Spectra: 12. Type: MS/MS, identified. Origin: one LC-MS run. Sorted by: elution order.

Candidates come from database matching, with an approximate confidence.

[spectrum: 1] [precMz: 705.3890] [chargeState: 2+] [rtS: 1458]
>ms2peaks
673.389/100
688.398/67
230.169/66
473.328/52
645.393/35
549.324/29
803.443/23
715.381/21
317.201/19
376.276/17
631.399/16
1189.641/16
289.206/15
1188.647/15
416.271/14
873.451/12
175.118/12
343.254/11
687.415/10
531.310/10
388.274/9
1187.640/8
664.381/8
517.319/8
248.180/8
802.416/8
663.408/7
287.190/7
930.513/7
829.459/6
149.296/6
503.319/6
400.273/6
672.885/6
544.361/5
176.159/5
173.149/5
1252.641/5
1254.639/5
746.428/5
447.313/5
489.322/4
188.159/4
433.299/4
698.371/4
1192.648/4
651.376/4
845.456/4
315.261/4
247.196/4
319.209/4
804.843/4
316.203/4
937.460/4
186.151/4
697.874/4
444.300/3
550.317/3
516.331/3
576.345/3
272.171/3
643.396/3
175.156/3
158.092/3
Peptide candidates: {"(+229.16)-SVTM(+15.99)DSAPK(+229.16)": "near certain"}
Mass error: -0.2 ppm
Peak identities: 376.276 y1+ +K(+229.16), 473.328 y2+ +P, 544.361 y3+ +A, 631.399 y4+ +S, 316.203 y4++, 746.428 y5+ +D, 317.201 b1+ +(+229.16)-S, 416.271 b2+ +V, 517.319 b3+ +T, 937.460 b7+, 829.459 y6-CH4SO+, 930.513 y7-CH4SO+, 715.381 b5-CH4SO+, 802.416 b6-CH4SO+, 873.451 b7-CH4SO+, 289.206 a1+, 388.274 a2+, 489.322 a3+, 673.389 parent-CH4SO++, 230.169 cleaved tag

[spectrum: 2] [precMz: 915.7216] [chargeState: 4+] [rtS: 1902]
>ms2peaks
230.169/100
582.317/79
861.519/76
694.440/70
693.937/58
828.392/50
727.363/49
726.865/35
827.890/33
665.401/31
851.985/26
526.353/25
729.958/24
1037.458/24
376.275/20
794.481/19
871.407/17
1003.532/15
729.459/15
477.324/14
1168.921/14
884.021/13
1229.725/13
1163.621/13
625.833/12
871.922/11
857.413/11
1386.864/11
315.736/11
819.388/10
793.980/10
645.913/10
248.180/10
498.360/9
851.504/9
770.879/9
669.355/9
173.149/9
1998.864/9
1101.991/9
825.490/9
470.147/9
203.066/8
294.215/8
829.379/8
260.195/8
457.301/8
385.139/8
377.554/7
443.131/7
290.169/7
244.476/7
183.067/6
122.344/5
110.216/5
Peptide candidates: {"(+229.16)-K(+229.16)AESSSDSSDSDSSEDEAPAK(+229.16)PVSTTK(+229.16) as its M+1 isotope": "near certain"}
Organism: Mus musculus
Peak identities: 376.275 y1+ +K(+229.16), 477.324 y2+ +T, 665.401 y4+ +ST, 861.519 y6+ +PV, 1386.864 y9+ +PAK(+229.16), 693.937 y9++, 729.459 y10++ +A, 793.980 y11++ +E, 851.504 y12++ +D, 294.215 b1++ +(+229.16)-K(+229.16), 1163.621 b7+, 582.317 b7++, 625.833 b8++ +S, 669.355 b9++ +S, 726.865 b10++ +D, 827.890 b12++ +SD, 871.407 b13++ +S, 819.388 b12-NH3++, 203.066 internal SD, 526.353 internal PAK(+229.16), 230.169 cleaved tag, 694.440 y9++ isotope, 727.363 b10++ isotope, 729.958 y10++ isotope, 794.481 y11++ isotope, 828.392 b12++ isotope

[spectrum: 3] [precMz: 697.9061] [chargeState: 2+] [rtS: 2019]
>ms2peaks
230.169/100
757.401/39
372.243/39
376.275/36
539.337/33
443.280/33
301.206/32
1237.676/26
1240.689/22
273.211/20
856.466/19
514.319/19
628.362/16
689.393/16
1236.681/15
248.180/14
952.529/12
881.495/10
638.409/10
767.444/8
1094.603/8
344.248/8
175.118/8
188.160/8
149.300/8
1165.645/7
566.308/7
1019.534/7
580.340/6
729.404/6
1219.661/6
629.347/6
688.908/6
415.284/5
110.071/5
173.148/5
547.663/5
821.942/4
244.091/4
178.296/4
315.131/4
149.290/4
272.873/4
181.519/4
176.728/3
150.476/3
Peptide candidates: {"(+229.16)-AAAANEVYK(+229.16)": "near certain"}
Mass error: +0.4 ppm
Peak identities: 376.275 y1+ +K(+229.16), 539.337 y2+ +Y, 638.409 y3+ +V, 767.444 y4+ +E, 881.495 y5+ +N, 952.529 y6+ +A, 1094.603 y8+ +AA, 301.206 b1+ +(+229.16)-A, 372.243 b2+ +A, 443.280 b3+ +A, 514.319 b4+ +A, 628.362 b5+ +N, 757.401 b6+ +E, 856.466 b7+ +V, 1019.534 b8+ +Y, 273.211 a1+, 344.248 a2+, 415.284 a3+, 729.404 a6+, 688.908 parent-H2O++, 689.393 parent-NH3++, 244.091 internal NE, 315.131 internal ANE, 230.169 cleaved tag

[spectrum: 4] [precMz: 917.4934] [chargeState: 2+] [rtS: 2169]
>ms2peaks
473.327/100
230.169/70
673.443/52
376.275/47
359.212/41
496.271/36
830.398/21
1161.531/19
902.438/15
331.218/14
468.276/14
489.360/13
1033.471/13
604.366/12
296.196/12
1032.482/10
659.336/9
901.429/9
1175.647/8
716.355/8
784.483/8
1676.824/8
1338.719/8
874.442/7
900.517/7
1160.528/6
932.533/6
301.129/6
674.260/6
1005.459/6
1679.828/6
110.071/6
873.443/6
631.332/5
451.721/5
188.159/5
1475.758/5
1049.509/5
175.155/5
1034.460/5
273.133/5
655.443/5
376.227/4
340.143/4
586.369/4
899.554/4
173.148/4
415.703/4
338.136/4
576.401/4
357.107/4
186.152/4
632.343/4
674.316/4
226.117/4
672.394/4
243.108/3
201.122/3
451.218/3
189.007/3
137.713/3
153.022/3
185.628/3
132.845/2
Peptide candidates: {"(+229.16)-EHYGNAMQPSIK(+229.16) as its M+1 isotope": "near certain"}
Organism: Mus musculus
Peak identities: 376.275 y1+ +K(+229.16), 489.360 y2+ +I, 576.401 y3+ +S, 673.443 y4+ +P, 932.533 y6+ +MQ, 359.212 b1+ +(+229.16)-E, 496.271 b2+ +H, 659.336 b3+ +Y, 716.355 b4+ +G, 830.398 b5+ +N, 901.429 b6+ +A, 451.218 b6++, 1032.482 b7+ +M, 1160.528 b8+ +Q, 655.443 y4-H2O+, 784.483 y5-NH3+, 331.218 a1+, 468.276 a2+, 631.332 a3+, 873.443 a6+, 201.122 internal SI, 226.117 internal QP, 243.108 internal GNA, 273.133 internal HY-CO, 301.129 internal HY, 110.071 Imm-H, 230.169 cleaved tag, 451.721 b6++ isotope, 874.442 a6+ isotope, 902.438 b6+ isotope, 1161.531 b8+ isotope

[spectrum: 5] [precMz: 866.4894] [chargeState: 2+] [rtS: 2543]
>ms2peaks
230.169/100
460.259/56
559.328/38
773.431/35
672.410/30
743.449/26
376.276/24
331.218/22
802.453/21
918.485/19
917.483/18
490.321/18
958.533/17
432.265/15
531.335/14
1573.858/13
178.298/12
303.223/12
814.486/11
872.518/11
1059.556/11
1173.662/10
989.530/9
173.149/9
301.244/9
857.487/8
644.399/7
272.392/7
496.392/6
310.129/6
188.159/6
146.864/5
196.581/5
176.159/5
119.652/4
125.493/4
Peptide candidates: {"(+229.16)-TEVLAAGSPGENK(+229.16) as its M+1 isotope": "near certain"}
Organism: Mus musculus
Peak identities: 376.276 y1+ +K(+229.16), 490.321 y2+ +N, 773.431 y5+ +PGE, 917.483 y7+ +GS, 1059.556 y9+ +AA, 331.218 b1+ +(+229.16)-T, 460.259 b2+ +E, 559.328 b3+ +V, 672.410 b4+ +L, 743.449 b5+ +A, 814.486 b6+ +A, 958.533 b8+ +GS, 303.223 a1+, 432.265 a2+, 531.335 a3+, 857.487 parent-NH3++, 230.169 cleaved tag, 918.485 y7+ isotope

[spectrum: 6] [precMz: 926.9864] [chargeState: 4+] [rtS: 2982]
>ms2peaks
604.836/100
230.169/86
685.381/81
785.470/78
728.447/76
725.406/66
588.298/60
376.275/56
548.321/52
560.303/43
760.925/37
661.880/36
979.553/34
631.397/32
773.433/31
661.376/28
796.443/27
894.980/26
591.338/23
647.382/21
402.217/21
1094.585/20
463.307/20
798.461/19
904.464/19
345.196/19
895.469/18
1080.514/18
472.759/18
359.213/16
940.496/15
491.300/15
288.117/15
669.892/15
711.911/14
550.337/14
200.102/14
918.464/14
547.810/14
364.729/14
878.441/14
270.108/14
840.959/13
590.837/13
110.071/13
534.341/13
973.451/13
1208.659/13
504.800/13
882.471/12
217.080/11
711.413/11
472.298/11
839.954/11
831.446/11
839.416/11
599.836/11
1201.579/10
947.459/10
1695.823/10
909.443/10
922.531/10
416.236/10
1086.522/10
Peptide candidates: {"(+229.16)-K(+229.16)YEQSNLQAASEAQASELTTN(+0.98)GHGPPASK(+229.16) as its M+2 isotope": "very likely"}
Organism: Mus musculus
Peak identities: 376.275 y1+ +K(+229.16), 463.307 y2+ +S, 534.341 y3+ +A, 631.397 y4+ +P, 728.447 y5+ +P, 364.729 y5++, 785.470 y6+ +G, 922.531 y7+ +H, 979.553 y8+ +G, 1094.585 y9+ +N(+0.98), 547.810 b5++, 1208.659 b6+ +N, 604.836 b6++, 661.376 b7++ +L, 725.406 b8++ +Q, 760.925 b9++ +A, 796.443 b10++ +A, 839.954 b11++ +S, 711.413 y5-NH3+, 904.464 y16-NH3++, 831.446 b11-NH3++, 895.469 b12-H2O++, 200.102 internal QA, 217.080 internal SE, 270.108 internal ASE-H2O, 288.117 internal ASE, 110.071 Imm-H, 230.169 cleaved tag, 661.880 b7++ isotope

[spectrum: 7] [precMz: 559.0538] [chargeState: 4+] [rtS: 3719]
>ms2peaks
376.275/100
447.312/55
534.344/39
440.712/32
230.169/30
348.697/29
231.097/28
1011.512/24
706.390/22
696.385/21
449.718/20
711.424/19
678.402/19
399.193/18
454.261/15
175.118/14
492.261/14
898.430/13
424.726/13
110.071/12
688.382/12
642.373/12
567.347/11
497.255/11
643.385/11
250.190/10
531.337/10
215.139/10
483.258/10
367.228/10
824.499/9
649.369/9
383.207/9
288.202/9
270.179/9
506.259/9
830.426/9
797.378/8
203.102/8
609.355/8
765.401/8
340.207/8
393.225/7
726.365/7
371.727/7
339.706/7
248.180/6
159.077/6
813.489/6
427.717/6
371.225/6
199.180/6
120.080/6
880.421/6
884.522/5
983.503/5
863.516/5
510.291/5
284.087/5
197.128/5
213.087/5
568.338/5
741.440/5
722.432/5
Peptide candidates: {"(+229.16)-HSLEC(+57.02)TLILTEGDSAK(+229.16) as its M+1 isotope": "near certain"}
Peak identities: 376.275 y1+ +K(+229.16), 447.312 y2+ +A, 534.344 y3+ +S, 649.369 y4+ +D, 706.390 y5+ +G, 367.228 b1+ +(+229.16)-H, 454.261 b2+ +S, 567.347 b3+ +L, 696.385 b4+ +E, 348.697 b4++, 688.382 y5-H2O+, 110.071 Imm-H, 230.169 cleaved tag

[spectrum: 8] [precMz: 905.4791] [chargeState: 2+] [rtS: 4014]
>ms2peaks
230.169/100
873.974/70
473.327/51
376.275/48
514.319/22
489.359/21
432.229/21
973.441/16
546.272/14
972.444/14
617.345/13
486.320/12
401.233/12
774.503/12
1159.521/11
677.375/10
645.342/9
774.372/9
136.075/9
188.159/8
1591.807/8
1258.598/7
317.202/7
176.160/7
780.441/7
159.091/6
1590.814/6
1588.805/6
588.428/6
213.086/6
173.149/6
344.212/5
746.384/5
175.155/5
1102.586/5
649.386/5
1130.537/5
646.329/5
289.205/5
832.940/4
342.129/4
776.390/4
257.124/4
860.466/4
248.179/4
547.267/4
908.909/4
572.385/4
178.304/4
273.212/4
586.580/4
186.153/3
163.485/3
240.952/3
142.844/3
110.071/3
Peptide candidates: {"(+229.16)-SN(+0.98)NVEM(+15.99)DWVLK(+229.16)": "near certain"}
Mass error: +2.9 ppm
Peak identities: 376.275 y1+ +K(+229.16), 489.359 y2+ +L, 588.428 y3+ +V, 774.503 y4+ +W, 317.202 b1+ +(+229.16)-S, 432.229 b2+ +N(+0.98), 546.272 b3+ +N, 645.342 b4+ +V, 774.372 b5+ +E, 972.444 b7-CH4SO+, 289.205 a1+, 617.345 a4+, 746.384 a5+, 159.091 Imm-W, 230.169 cleaved tag, 973.441 b7-CH4SO+ isotope

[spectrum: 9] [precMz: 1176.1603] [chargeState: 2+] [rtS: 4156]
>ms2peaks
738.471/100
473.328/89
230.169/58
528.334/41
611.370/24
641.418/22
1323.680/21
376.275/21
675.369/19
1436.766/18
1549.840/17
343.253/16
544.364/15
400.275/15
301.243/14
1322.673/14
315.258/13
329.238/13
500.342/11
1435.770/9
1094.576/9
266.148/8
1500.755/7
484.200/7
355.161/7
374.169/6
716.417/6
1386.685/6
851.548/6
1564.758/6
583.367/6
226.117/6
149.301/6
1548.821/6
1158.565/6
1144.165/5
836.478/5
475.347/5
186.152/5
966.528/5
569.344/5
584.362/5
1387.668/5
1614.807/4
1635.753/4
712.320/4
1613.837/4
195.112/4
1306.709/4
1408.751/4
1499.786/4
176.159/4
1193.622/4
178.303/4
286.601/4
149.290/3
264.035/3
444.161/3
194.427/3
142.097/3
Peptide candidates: {"(+229.16)-VAQM(+15.99)PQEEVELLPPAPK(+229.16) as its M+1 isotope": "near certain"}
Peak identities: 376.275 y1+ +K(+229.16), 473.328 y2+ +P, 544.364 y3+ +A, 641.418 y4+ +P, 738.471 y5+ +P, 851.548 y6+ +L, 329.238 b1+ +(+229.16)-V, 400.275 b2+ +A, 528.334 b3+ +Q, 675.369 b4+ +M(+15.99), 1158.565 b8+, 1386.685 b10+ +VE, 611.370 b4-CH4SO+, 836.478 b6-CH4SO+, 1322.673 b10-CH4SO+, 1435.770 b11-CH4SO+, 301.243 a1+, 500.342 a3+, 195.112 internal PP, 226.117 internal PQ, 266.148 internal PPA, 355.161 internal PQE, 484.200 internal PQEE, 230.169 cleaved tag, 1323.680 b10-CH4SO+ isotope, 1436.766 b11-CH4SO+ isotope

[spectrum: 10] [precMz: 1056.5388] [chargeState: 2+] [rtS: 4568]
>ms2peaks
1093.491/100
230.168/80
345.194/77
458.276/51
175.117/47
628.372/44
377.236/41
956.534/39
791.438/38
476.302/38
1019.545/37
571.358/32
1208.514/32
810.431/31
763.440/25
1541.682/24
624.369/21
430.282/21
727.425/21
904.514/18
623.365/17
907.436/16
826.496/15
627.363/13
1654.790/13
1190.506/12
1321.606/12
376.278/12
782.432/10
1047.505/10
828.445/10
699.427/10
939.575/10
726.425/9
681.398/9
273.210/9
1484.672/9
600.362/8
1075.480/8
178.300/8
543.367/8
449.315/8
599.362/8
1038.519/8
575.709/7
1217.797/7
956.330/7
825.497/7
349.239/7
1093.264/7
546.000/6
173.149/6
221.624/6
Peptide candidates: {"(+229.16)-DLLGYLN(+0.98)GEASTSASIDR": "very likely"}
Mass error: +2.1 ppm
Organism: Homo sapiens
Peak identities: 175.117 y1+ +R, 907.436 y9+, 1093.491 y11+ +GE, 1208.514 y12+ +N(+0.98), 1321.606 y13+ +L, 1484.672 y14+ +Y, 1541.682 y15+ +G, 1654.790 y16+ +L, 345.194 b1+ +(+229.16)-D, 458.276 b2+ +L, 571.358 b3+ +L, 628.372 b4+ +G, 791.438 b5+ +Y, 904.514 b6+ +L, 1019.545 b7+ +N(+0.98), 1075.480 y11-H2O+, 1190.506 y12-H2O+, 430.282 a2+, 543.367 a3+, 763.440 a5+, 1047.505 parent-H2O++, 230.168 cleaved tag

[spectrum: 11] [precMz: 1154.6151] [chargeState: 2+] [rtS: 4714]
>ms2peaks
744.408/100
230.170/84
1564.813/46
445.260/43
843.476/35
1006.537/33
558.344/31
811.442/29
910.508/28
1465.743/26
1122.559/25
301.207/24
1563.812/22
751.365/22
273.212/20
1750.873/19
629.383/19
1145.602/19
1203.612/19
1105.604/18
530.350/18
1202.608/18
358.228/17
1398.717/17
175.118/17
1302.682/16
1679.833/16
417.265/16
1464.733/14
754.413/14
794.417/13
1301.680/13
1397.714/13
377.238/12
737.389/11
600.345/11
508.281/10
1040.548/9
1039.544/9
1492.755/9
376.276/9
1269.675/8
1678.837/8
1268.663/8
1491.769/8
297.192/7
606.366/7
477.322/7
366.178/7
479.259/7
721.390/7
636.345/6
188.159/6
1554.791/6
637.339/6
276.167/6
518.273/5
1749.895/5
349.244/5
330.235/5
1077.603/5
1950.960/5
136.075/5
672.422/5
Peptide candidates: {"(+229.16)-AGSLADVYVYEVGPGPGGITR as its M+1 isotope": "near certain"}
Organism: Mus musculus
Peak identities: 175.118 y1+ +R, 276.167 y2+ +T, 600.345 y6+, 754.413 y8+ +PG, 811.442 y9+ +G, 910.508 y10+ +V, 1039.544 y11+ +E, 1202.608 y12+ +Y, 1301.680 y13+ +V, 1464.733 y14+ +Y, 1563.812 y15+ +V, 1678.837 y16+ +D, 301.207 b1+ +(+229.16)-A, 358.228 b2+ +G, 445.260 b3+ +S, 558.344 b4+ +L, 629.383 b5+ +A, 744.408 b6+ +D, 843.476 b7+ +V, 1006.537 b8+ +Y, 1105.604 b9+ +V, 1268.663 b10+ +Y, 1397.714 b11+ +E, 737.389 y8-NH3+, 794.417 y9-NH3+, 273.212 a1+, 330.235 a2+, 417.265 a3+, 530.350 a4+, 1145.602 parent-NH3++, 366.178 internal PGPGG, 479.259 internal PGPGGI, 136.075 Imm-Y, 230.170 cleaved tag, 1040.548 y11+ isotope, 1203.612 y12+ isotope, 1269.675 b10+ isotope, 1302.682 y13+ isotope, 1398.717 b11+ isotope, 1465.743 y14+ isotope, 1564.813 y15+ isotope, 1679.833 y16+ isotope

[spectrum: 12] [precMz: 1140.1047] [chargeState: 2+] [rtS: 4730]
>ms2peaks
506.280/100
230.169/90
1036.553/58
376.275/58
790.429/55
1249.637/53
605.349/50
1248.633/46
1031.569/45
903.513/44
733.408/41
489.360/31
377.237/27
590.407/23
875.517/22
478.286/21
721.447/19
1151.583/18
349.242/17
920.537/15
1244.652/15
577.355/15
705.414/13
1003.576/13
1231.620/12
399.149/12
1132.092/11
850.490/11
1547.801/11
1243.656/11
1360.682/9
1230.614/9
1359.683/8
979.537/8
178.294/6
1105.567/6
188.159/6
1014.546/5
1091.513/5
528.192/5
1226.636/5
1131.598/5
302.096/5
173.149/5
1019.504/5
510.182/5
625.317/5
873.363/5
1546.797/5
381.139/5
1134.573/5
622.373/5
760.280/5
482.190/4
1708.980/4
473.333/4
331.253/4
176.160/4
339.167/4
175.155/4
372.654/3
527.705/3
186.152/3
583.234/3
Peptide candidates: {"(+229.16)-FEVQGLQPN(+0.98)GEEMTLK(+229.16)": "near certain"}
Mass error: +1.2 ppm
Peak identities: 376.275 y1+ +K(+229.16), 489.360 y2+ +L, 590.407 y3+ +T, 721.447 y4+ +M, 850.490 y5+ +E, 979.537 y6+ +E, 1036.553 y7+ +G, 1151.583 y8+ +N(+0.98), 1248.633 y9+ +P, 1546.797 y12+ +GLQ, 377.237 b1+ +(+229.16)-F, 506.280 b2+ +E, 605.349 b3+ +V, 733.408 b4+ +Q, 790.429 b5+ +G, 903.513 b6+ +L, 1031.569 b7+ +Q, 1243.656 b9+ +PN(+0.98), 1230.614 y9-H2O+, 1014.546 b7-NH3+, 349.242 a1+, 478.286 a2+, 577.355 a3+, 705.414 a4+, 875.517 a6+, 1003.576 a7+, 1131.598 parent-NH3++, 302.096 internal N(+0.98)GE, 399.149 internal PN(+0.98)GE, 528.192 internal PN(+0.98)GEE, 230.169 cleaved tag, 1132.092 parent-NH3++ isotope, 1231.620 y9-H2O+ isotope, 1244.652 b9+ isotope, 1249.637 y9+ isotope

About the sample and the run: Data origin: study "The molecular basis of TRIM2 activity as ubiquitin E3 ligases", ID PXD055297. Species in the dataset: Homo sapiens and Mus musculus. Sample details: method: TMT isobaric labelling, high pH reversed-phase fractionation, nanoLC-MS/MS DDA; fraction: fraction 11. Enzyme: trypsin. Ion dissociation was performed by HCD.